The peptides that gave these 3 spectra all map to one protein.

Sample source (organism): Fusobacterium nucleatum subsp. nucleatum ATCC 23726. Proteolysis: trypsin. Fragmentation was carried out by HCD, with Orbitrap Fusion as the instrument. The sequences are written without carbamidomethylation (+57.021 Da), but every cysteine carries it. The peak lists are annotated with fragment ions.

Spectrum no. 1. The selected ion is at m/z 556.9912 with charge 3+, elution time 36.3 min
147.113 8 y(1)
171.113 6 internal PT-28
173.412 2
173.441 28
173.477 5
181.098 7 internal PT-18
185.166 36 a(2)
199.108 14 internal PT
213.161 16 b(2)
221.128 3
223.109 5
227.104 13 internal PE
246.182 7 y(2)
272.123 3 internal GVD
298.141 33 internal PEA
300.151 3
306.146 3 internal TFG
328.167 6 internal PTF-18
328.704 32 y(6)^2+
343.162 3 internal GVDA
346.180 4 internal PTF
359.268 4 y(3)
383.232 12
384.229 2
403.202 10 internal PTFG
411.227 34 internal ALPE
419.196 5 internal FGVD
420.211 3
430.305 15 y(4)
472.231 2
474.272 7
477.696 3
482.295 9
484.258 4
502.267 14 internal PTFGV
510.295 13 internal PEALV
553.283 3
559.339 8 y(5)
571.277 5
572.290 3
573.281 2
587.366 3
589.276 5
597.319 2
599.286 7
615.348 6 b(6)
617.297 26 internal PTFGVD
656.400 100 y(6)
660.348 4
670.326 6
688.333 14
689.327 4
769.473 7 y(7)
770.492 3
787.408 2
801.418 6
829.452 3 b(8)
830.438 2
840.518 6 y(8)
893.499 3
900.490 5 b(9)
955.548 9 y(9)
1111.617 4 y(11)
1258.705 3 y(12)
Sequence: VLPTFGVDALPEALVK, probability 99%

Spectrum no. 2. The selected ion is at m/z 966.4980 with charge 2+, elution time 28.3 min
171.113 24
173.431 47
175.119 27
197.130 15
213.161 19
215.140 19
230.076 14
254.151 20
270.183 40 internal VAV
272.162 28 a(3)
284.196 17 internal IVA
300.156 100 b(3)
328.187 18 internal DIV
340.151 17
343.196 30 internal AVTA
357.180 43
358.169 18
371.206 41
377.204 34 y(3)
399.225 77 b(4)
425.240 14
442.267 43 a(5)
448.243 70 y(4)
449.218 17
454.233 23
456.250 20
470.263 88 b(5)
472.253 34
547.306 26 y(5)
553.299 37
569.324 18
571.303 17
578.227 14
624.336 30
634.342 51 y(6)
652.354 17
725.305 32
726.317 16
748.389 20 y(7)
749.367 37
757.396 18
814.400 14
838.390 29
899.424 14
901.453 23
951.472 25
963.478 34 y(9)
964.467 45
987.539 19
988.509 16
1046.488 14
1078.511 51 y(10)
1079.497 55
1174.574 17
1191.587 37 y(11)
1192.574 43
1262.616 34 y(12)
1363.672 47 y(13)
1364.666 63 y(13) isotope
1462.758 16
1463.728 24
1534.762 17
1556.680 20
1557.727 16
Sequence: ADIVAVTAIDSQNSVATEK, probability 99%

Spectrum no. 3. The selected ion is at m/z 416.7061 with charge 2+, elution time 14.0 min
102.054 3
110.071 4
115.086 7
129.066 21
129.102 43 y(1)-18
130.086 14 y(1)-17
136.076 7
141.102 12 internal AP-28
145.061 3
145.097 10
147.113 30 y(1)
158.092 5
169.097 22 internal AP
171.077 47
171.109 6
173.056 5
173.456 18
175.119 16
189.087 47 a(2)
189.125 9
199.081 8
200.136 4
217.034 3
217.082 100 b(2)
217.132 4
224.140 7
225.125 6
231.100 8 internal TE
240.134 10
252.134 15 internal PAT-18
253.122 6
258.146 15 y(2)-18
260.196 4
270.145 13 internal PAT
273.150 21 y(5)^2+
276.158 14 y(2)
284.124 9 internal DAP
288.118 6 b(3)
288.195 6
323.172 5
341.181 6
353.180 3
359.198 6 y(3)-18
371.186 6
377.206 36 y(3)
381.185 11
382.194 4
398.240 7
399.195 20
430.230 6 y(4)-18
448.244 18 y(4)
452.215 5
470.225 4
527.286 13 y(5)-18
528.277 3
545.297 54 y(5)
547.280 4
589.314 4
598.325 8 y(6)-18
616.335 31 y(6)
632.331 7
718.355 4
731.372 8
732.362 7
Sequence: TDAPATEK, probability 99%

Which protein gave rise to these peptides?
D-galactose/methyl-galactoside binding periplasmic protein MglB (mglB, D5RD12).

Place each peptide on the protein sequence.
TDAPATEK (29-36), ADIVAVTAIDSQNSVATEK (66-84), VLPTFGVDALPEALVK (263-278).

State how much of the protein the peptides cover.
The coverage comes to 43 of 341 residues, or 13%.